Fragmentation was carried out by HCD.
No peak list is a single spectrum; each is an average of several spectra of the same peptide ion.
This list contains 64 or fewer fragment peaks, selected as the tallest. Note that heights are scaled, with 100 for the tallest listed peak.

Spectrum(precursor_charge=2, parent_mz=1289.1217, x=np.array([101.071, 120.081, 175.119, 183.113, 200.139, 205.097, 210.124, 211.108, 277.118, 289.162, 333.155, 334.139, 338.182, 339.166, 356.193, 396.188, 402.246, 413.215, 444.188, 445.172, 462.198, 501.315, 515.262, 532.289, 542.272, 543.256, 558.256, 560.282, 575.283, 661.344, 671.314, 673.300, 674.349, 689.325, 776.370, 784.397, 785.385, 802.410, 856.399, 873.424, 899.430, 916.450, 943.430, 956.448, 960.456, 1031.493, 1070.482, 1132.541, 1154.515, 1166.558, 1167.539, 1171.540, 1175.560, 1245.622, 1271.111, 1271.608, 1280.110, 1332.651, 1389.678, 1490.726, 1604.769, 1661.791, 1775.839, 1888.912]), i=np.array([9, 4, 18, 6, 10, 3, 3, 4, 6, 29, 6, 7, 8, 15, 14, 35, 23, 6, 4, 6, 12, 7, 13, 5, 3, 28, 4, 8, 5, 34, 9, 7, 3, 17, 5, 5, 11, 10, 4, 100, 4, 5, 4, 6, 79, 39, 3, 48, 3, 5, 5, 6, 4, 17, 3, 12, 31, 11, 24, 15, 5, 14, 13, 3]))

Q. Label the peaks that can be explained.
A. 873.42 y7; 960.46 y8; 1132.54 y10; 1031.49 y9; 396.19 b4-NH3; 661.34 y5; 1280.11 prec-H2O²⁺; 289.16 y2; 543.26 b5-NH3; 1389.68 y13; 402.25 y3; 175.12 y1; 689.33 b6; 1490.73 y14; 339.17 b3-NH3; 356.19 b3; 1661.79 y16; 1775.84 y17; 462.20 int QGFE; 785.39 b7-NH3; 200.14 a2; 802.41 b7; 101.07 a1; 671.31 b6-H2O; 560.28 b5; 338.18 b3-H2O; 501.32 y4; 334.14 int GFE; 956.45 b9-NH3; 1171.54 b11-NH3; 413.22 b4; 333.16 int QGF; 277.12 int FE; 1604.77 y15; 1166.56 y22-H2O²⁺; 916.45 b8; 532.29 a5; 784.40 b7-H2O; 776.37 y6; 1175.56 y22²⁺; 211.11 b2-NH3; 899.43 b8-NH3; 120.08 Imm-F; 943.43 y8-NH3; 856.40 y7-NH3; 210.12 b2-H2O; 205.10 int GF; 542.27 b5-H2O; 1888.91 y18; 1070.48 b10-NH3

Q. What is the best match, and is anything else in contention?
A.
#1 QVQGFEINGNTGSLTASPDC(+57.02)VINR	almost certain, 99%